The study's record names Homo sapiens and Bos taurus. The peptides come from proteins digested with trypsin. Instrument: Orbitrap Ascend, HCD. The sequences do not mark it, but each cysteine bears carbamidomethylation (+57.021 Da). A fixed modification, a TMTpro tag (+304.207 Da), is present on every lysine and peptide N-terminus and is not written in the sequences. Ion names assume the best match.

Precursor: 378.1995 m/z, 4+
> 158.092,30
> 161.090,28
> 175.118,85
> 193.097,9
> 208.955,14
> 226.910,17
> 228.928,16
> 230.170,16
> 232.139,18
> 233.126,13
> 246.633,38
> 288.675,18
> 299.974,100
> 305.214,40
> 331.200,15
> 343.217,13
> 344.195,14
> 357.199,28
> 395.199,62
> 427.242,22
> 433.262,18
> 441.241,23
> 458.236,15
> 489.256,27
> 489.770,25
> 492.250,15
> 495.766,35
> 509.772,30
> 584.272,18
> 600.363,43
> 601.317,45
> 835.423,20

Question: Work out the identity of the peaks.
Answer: 175.118 y1+, 232.139 y2+, 395.199 y3+, 492.250 y4+, 246.633 y4++, 433.262 b2+, 441.241 b5++, 509.772 b6++, 158.092 y1-NH3+, 305.214 cleaved tag

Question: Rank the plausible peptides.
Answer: GAYREHPYGR
Est. probability: 0.99